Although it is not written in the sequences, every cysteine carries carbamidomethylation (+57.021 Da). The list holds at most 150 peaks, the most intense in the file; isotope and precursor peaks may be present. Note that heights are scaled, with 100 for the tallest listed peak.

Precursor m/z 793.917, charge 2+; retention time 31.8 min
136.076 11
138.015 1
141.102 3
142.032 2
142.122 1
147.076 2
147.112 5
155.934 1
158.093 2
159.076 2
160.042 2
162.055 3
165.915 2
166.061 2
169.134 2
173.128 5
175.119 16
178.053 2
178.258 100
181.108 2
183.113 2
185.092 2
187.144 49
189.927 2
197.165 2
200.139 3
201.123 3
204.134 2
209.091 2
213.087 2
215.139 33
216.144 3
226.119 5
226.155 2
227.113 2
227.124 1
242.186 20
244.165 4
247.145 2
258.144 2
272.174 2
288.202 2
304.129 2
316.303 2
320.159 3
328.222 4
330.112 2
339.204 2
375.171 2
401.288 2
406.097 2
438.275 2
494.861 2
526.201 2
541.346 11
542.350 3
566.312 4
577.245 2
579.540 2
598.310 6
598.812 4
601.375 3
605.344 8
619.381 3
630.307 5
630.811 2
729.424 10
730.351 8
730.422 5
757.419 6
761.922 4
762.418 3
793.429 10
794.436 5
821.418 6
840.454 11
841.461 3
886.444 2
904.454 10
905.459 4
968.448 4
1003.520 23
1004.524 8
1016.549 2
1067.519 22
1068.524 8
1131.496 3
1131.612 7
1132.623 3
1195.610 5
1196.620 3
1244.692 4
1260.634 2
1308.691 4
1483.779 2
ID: TILKYM[Oxidation]TDGM[Oxidation]LLR, probability 0.99
Modified residues: oxidation on M6 and oxidation on M10 | Formula: C69H119N17O21S2 | Calculated mass: 1585.8208 Da | Intensity explained: 42% | Source protein: ATP-dependent RNA helicase DHX15 (DHX15, O43143) | Residues the ladder does not order: T1-I2, K4-Y5, T7-D8, G9-M10
Identified fragments: y1 175.119, y2 288.202, y3 401.288, y5 605.344, y7 821.418, y8 968.448, y10^2 630.307, b2 215.139, b3 328.222, b5 619.381, y1-NH3 158.093, y5-CH4SO 541.346, y7-CH4SO 757.419, y8-CH4SO 904.454, y9-CH4SO 1067.519, y10-CH4SO 1195.610, y10-CH4SO^2 598.310, y11-CH4SO 1308.691, b5-H2O 601.375, a2 187.144, precursor-CH4SO^2 761.922, imm Y 136.076, b2 isotope 216.144, y5-CH4SO isotope 542.350, y10-CH4SO^2 isotope 598.812, y10^2 isotope 630.811, precursor-CH4SO^2 isotope 762.418, y8-CH4SO isotope 905.459, y9-CH4SO isotope 1068.524, y10-CH4SO isotope 1196.620

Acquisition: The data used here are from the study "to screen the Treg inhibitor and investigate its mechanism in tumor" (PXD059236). Taxonomy: Homo sapiens. Conditions of this sample: strain: HEK293T expressing RUNX1-Clu-Myc; genotype: overexpression of RUNX1-Clu-Myc; treatment: MG132 then Lanatoside C; dose: MG132 5 µM; time: MG132 1 h, then Lanatoside C 6 h. Protein digestion was performed with trypsin. Instrument used: Orbitrap Fusion Lumos. Fragmentation used: HCD.